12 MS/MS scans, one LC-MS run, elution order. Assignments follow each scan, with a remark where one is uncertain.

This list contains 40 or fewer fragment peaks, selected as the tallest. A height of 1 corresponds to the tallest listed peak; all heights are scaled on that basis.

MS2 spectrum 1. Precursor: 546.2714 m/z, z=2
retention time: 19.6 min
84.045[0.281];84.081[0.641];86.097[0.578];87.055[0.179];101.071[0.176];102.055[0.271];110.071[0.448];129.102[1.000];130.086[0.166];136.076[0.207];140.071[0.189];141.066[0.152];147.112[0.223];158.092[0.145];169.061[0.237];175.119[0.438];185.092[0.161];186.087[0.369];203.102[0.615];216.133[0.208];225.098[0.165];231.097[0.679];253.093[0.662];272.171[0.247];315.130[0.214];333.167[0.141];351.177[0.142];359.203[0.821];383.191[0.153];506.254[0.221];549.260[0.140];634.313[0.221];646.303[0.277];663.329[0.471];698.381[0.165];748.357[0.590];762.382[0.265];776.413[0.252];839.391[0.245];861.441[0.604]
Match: ANELAENTTK with an M+1 precursor (prob. 80%); alternatively none of these (prob. 20%)
Assigned peaks: 147.112 [y1] | 663.329 [y6] | 776.413 [y7] | 186.087 [b2] | 315.130 [b3] | 129.102 [y1-H2O] | 130.086 [y1-NH3] | 646.303 [y6-NH3] | 169.061 [b2-NH3] | 158.092 [a2] | 84.045 [imm(E-H2O)] | 84.081 [imm(K-NH3)] | 86.097 [imm(L/I)] | 87.055 [imm(N)] | 102.055 [imm(E)]

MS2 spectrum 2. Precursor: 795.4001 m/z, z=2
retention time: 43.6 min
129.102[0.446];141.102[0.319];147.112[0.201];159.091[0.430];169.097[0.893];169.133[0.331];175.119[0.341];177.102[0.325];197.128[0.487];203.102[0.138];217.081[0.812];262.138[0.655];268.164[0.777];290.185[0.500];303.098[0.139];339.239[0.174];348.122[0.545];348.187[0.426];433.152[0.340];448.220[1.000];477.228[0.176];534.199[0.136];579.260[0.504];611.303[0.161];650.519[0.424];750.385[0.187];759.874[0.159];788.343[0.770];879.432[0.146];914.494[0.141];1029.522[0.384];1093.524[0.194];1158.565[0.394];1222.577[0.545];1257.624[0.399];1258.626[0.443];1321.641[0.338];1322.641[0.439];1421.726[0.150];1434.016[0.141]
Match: APVVEDVEM(+15.99)EQAKK with an M+1 precursor (prob. 99%)
Mods: oxidation on M9 | Calculated monoisotopic mass: 1587.7814 Da | Organism: Mytilus edulis | Residues whose order the peaks leave open: A1-P2, M9-K13
Assigned peaks: 147.112 [y1] | 750.385 [y6] | 879.432 [y7] | 1093.524 [y9] | 1222.577 [y10] | 1321.641 [y11] | 169.097 [b2] | 268.164 [b3] | 611.303 [b6] | 129.102 [y1-H2O] | 914.494 [y8-CH4SO] | 1029.522 [y9-CH4SO] | 1158.565 [y10-CH4SO] | 141.102 [a2] | 1322.641 [y11 M+1]

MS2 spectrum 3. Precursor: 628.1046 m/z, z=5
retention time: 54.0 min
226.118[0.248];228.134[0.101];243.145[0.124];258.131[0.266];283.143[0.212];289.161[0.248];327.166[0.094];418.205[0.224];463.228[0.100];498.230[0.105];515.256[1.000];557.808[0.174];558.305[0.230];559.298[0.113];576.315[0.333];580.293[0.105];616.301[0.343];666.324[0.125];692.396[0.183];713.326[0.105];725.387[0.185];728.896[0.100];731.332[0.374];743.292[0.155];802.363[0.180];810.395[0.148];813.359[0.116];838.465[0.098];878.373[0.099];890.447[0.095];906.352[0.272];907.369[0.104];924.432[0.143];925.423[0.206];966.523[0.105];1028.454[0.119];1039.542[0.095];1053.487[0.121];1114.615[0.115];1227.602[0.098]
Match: GYNKLPYC(+57.02)NAHYPTTKPTQVADTPENR with an M+1 precursor (prob. 80%); alternatively GYNKLPYC(+57.02)N(+0.98)AHYPTTKPTQVADTPENR (prob. 10%)
Either deamidation, or the instrument picked a heavier isotope.
Organism: Mytilus edulis
Assigned peaks (best match): 289.161 [y2] | 418.205 [y3] | 515.256 [y4] | 258.131 [y4²⁺] | 616.301 [y5] | 731.332 [y6] | 802.363 [y7] | 1227.602 [y11] | 463.228 [b4] | 576.315 [b5] | 498.230 [y4-NH3] | 713.326 [y6-H2O] | 558.305 [b5-H2O] | 559.298 [b5-NH3] | 228.134 [int. QV] | 243.145 [int. NK] | 327.166 [int. PTQ] | 743.292 [int. PYC(+57.02)NAH]

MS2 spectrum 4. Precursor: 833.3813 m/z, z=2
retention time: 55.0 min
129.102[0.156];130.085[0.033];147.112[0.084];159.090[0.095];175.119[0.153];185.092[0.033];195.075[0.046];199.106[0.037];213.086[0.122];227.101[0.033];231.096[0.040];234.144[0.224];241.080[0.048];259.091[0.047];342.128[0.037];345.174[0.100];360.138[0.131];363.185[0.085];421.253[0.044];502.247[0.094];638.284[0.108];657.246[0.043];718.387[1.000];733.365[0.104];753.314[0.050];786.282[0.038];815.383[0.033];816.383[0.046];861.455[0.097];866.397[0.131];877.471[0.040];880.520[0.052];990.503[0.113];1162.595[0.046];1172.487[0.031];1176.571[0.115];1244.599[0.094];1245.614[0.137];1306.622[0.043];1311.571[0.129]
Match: ETEEWEKEQLESK with an M+1 precursor (prob. 90%)
Mods: none | Calculated monoisotopic mass: 1663.7577 Da | Organism: Mytilus edulis | Residues whose order the peaks leave open: E1-T2, E8-L10
Assigned peaks: 147.112 [y1] | 234.144 [y2] | 363.185 [y3] | 733.365 [y6] | 861.455 [y7] | 990.503 [y8] | 1176.571 [y9] | 231.096 [b2] | 360.138 [b3] | 129.102 [y1-H2O] | 130.085 [y1-NH3] | 345.174 [y3-H2O] | 213.086 [b2-H2O] | 342.128 [b3-H2O] | 657.246 [b5-H2O] | 786.282 [b6-H2O] | 159.090 [imm(W)]

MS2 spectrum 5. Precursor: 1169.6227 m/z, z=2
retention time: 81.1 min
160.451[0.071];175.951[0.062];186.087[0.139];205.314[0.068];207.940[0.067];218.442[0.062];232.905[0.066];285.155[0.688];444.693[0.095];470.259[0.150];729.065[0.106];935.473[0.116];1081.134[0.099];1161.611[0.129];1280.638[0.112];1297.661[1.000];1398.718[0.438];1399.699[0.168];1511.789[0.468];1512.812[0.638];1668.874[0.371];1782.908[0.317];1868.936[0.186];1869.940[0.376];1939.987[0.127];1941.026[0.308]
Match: NAVIASNGVLTPNHQYIQELR with an M+1 precursor (prob. 50%); alternatively NAVIASN(+0.98)GVLTPNHQYIQELR (prob. 40%)
Either deamidation, or the instrument picked a heavier isotope.
Organism: Mytilus edulis
Assigned peaks (best match): 1297.661 [y10] | 1398.718 [y11] | 1511.789 [y12] | 1939.987 [y17] | 186.087 [b2] | 285.155 [b3] | 1280.638 [y10-NH3]

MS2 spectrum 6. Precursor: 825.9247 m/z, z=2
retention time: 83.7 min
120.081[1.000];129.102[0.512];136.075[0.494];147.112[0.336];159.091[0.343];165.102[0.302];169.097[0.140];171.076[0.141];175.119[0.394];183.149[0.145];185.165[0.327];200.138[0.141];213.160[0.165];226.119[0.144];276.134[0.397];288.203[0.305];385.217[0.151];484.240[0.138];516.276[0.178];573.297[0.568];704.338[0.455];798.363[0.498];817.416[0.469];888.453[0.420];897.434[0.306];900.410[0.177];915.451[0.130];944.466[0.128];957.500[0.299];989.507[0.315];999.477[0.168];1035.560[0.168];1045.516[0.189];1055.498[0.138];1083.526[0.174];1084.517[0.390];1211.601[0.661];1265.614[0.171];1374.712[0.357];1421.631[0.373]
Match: FQSGQLTAIMGPSGAGK with an M+1 precursor (prob. 99%)
Mods: none | Calculated monoisotopic mass: 1648.8243 Da | Residues whose order the peaks leave open: F1-Q2, S3-L6, P12-G16
Assigned peaks: 147.112 [y1] | 516.276 [y6] | 573.297 [y7] | 704.338 [y8] | 817.416 [y9] | 888.453 [y10] | 989.507 [y11] | 1374.712 [y15] | 276.134 [b2] | 129.102 [y1-H2O] | 120.081 [imm(F)]

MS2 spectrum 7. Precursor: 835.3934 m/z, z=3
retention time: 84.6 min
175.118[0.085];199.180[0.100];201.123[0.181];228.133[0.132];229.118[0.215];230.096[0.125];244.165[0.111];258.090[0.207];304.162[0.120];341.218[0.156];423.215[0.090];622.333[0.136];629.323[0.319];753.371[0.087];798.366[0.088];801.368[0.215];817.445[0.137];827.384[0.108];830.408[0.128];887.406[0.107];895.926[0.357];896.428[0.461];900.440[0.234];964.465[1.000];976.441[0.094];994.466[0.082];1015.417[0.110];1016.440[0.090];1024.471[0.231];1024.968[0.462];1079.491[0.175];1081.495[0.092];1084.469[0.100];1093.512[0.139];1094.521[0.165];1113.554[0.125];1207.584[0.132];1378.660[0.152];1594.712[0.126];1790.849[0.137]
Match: IDINPC(+57.02)PVSEGNKDPNMFAGTAR with an M+1 precursor (prob. 95%)
Mods: carbamidomethylation on C6 | Calculated monoisotopic mass: 2502.1631 Da | Organism: Mytilus edulis | Residues whose order the peaks leave open: I1-D2, P5-C6, P7-V8, S9-E10, G11-N12, P15-N16, F18-A22
Assigned peaks: 175.118 [y1] | 622.333 [y6] | 753.371 [y7] | 964.465 [y9] | 1079.491 [y10] | 1207.584 [y11] | 1378.660 [y13] | 1594.712 [y15] | 1790.849 [y17] | 895.926 [y17²⁺] | 1024.471 [y19²⁺] | 1081.495 [y20²⁺] | 229.118 [b2] | 887.406 [y17-NH3²⁺] | 201.123 [a2] | 228.133 [int. IN] | 230.096 [int. PC(+57.02)-CO] | 258.090 [int. PC(+57.02)] | 896.428 [y17²⁺ M+1] | 1024.968 [y19²⁺ M+1]

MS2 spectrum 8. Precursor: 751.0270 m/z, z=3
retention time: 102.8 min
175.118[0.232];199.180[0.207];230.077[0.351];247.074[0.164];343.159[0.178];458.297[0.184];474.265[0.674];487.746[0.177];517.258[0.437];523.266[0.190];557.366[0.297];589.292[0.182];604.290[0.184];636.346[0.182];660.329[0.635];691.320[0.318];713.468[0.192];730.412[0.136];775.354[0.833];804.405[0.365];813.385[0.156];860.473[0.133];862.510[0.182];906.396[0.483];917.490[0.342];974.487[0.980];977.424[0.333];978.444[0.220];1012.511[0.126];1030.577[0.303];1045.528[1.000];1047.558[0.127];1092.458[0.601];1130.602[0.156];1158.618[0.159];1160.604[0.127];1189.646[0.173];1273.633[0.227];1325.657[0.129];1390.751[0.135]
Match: YVRPLTEDAIDAMDADGIER with an M+1 precursor (prob. 99%)
Mods: none | Calculated monoisotopic mass: 2249.0634 Da | Residues whose order the peaks leave open: Y1-D8, G17-E19
Assigned peaks: 175.118 [y1] | 474.265 [y4] | 589.292 [y5] | 660.329 [y6] | 775.354 [y7] | 906.396 [y8] | 977.424 [y9] | 1092.458 [y10] | 974.487 [b8] | 487.746 [b8²⁺] | 1045.528 [b9] | 523.266 [b9²⁺] | 1158.618 [b10] | 1273.633 [b11] | 247.074 [int. MD]

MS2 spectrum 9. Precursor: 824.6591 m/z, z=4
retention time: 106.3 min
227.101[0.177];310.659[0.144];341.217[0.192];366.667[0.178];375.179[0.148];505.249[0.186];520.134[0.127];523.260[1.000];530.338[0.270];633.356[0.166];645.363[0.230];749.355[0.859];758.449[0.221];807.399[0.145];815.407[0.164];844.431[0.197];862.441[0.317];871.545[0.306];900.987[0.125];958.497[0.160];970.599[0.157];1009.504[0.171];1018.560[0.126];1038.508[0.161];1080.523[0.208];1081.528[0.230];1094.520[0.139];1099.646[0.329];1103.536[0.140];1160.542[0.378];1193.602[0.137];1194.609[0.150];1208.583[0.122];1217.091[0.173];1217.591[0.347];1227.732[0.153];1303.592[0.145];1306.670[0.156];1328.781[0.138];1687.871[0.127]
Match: HAVTNPEILDEC(+57.02)DIDDETKEVLIDNIKR with an M+1 precursor (prob. 99%)
Mods: carbamidomethylation on C12 | Calculated monoisotopic mass: 3293.6086 Da | Organism: Mytilus edulis | Residues whose order the peaks leave open: H1-N5, D10-E11, D15-E17, N25-R28
Assigned peaks: 530.338 [y4] | 645.363 [y5] | 758.449 [y6] | 871.545 [y7] | 970.599 [y8] | 1099.646 [y9] | 1227.732 [y10] | 1328.781 [y11] | 1687.871 [y14] | 844.431 [y14²⁺] | 900.987 [y15²⁺] | 958.497 [y16²⁺] | 1038.508 [y17²⁺] | 1160.542 [y19²⁺] | 1217.091 [y20²⁺] | 523.260 [b5] | 310.659 [b6²⁺] | 749.355 [b7] | 375.179 [b7²⁺] | 862.441 [b8] | 1094.520 [y18-NH3²⁺] | 1208.583 [y20-NH3²⁺] | 505.249 [b5-H2O] | 366.667 [b7-NH3²⁺] | 227.101 [int. PE] | 520.134 [int. DEC(+57.02)D] | 1217.591 [y20²⁺ M+1]

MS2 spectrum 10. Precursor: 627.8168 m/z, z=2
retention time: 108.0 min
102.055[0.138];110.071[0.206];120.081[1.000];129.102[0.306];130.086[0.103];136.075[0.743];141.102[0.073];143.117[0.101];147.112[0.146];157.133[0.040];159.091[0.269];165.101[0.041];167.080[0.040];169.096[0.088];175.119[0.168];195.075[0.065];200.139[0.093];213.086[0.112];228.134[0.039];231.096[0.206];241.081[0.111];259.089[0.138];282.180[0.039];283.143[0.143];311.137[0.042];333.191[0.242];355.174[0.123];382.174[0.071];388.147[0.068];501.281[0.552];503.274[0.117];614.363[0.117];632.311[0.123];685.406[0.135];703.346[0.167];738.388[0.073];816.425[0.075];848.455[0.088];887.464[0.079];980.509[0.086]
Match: EEFYALPAWK with an M+1 precursor (prob. 99%)
Mods: none | Calculated monoisotopic mass: 1252.6128 Da | Organism: Mytilus edulis | Residues whose order the peaks leave open: P7-A8
Assigned peaks: 147.112 [y1] | 333.191 [y2] | 501.281 [y4] | 614.363 [y5] | 685.406 [y6] | 848.455 [y7] | 259.089 [b2] | 129.102 [y1-H2O] | 130.086 [y1-NH3] | 241.081 [b2-H2O] | 388.147 [b3-H2O] | 102.055 [a1] | 231.096 [a2] | 141.102 [int. PA-CO] | 169.096 [int. PA] | 282.180 [int. ALP] | 283.143 [int. FY-CO] | 311.137 [int. FY] | 355.174 [int. PAW] | 382.174 [int. FYA] | 120.081 [imm(F)] | 136.075 [imm(Y)] | 159.091 [imm(W)]

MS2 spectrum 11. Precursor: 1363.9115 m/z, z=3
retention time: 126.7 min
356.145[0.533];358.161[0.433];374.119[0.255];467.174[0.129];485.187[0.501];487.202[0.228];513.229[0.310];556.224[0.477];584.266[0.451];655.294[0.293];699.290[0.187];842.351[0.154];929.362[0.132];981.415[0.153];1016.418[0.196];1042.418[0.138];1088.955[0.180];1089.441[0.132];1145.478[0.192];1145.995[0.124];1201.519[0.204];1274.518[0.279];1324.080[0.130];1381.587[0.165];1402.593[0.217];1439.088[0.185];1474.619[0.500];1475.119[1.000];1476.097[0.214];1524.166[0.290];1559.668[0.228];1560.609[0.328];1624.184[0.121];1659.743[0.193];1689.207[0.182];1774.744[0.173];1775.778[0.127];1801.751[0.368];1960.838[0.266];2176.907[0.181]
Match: IDEEPEEEAVADDVEEITDADDEKKEESTEDAHDEL with an M+1 precursor (prob. 99%)
Mods: none | Calculated monoisotopic mass: 4087.7037 Da | Organism: Mytilus edulis | Residues whose order the peaks leave open: I1-E3, V14-I17, T18-D19, A20-D21, E23-K24, S28-E30, D31-A32, H33-L36
Assigned peaks: 513.229 [y4] | 699.290 [y6] | 1016.418 [y9] | 1145.478 [y10] | 1274.518 [y11] | 1402.593 [y12] | 1659.743 [y14] | 1774.744 [y15] | 1960.838 [y17] | 2176.907 [y19] | 1088.955 [y19²⁺] | 1324.080 [y23²⁺] | 1381.587 [y24²⁺] | 1439.088 [y25²⁺] | 1474.619 [y26²⁺] | 1524.166 [y27²⁺] | 1559.668 [y28²⁺] | 1624.184 [y29²⁺] | 1801.751 [y32²⁺] | 358.161 [b3] | 487.202 [b4] | 584.266 [b5] | 842.351 [b7] | 1042.418 [b9] | 1201.519 [y21-NH3²⁺] | 356.145 [int. EEP] | 374.119 [int. DEE] | 485.187 [int. EEPE] | 556.224 [int. PEEEA] | 655.294 [int. PEEEAV] | 1475.119 [y26²⁺ M+1]

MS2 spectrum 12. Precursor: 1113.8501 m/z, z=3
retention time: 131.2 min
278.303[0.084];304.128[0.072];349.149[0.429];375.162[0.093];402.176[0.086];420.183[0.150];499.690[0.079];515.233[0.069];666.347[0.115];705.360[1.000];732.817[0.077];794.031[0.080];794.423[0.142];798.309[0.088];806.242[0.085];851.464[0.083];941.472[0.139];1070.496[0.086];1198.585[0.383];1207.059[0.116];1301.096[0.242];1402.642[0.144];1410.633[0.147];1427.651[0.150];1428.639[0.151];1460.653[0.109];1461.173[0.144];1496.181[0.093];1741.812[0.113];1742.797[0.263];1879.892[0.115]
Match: SNFAVGYSTGDFTLHTN(+0.98)VNDGAEFGASIYQR (prob. 40%); alternatively SNFAVGYSTGDFTLHTNVN(+0.98)DGAEFGASIYQR (prob. 35%); alternatively none of these (prob. 25%)
The site of the modification is ambiguous.
Assigned peaks (best match): 666.347 [y5] | 794.423 [y7] | 941.472 [y8] | 1198.585 [y11] | 1427.651 [y13] | 1742.797 [y16] | 1879.892 [y17] | 1207.059 [y22²⁺] | 1301.096 [y24²⁺] | 1496.181 [y28²⁺] | 349.149 [b3] | 420.183 [b4] | 1460.653 [b14] | 1410.633 [y13-NH3] | 1402.642 [y26-NH3²⁺] | 402.176 [b4-H2O] | 1428.639 [b28-H2O²⁺]

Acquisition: In terms of species, the sample is from Mytilus edulis. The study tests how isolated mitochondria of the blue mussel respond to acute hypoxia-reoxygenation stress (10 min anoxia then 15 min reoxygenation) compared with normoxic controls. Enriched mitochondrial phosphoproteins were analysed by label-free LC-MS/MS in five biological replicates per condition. Sample details: material: digestive gland mitochondria; extract: phosphoprotein enrichment; treatment: hypoxia-reoxygenation (10 min anoxia, 15 min reoxygenation). The proteins had been digested by trypsin. Spectra were acquired on Q Exactive.